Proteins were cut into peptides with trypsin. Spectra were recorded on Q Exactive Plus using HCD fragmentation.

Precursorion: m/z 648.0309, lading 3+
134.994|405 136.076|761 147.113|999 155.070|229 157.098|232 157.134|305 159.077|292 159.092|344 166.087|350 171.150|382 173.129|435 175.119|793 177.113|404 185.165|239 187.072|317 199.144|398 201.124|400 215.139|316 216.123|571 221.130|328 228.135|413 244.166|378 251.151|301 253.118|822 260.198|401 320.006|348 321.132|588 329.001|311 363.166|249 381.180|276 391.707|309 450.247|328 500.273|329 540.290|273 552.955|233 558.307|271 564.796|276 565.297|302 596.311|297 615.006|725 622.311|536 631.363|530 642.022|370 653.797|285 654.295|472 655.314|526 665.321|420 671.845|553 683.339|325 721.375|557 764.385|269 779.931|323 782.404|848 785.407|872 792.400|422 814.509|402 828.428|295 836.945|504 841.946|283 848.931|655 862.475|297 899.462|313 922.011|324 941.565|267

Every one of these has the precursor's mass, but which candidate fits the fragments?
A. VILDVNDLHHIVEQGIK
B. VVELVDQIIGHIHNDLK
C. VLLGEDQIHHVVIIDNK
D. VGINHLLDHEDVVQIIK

D, sequence VGINHLLDHEDVVQIIK. Totals of matched b and y ions: 4 for A, 5 for B, 2 for C and 15 for D.

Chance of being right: 99%
Annotated peaks: 147.11 y1, 157.10 b2, 260.20 y2, 500.27 b9^2+, 558.31 y14^3+, 564.80 b10^2+, 565.30 b10^2+ M+1, 615.01 y16^3+, 622.31 b11^2+, 642.02 precursor-H2O^3+, 671.85 b12^2+, 721.38 b13^2+, 779.93 y13^2+, 785.41 b14^2+, 814.51 y7, 828.43 y14-NH3^2+, 836.95 y14^2+, 841.95 b15^2+, 862.48 b8, 922.01 y16^2+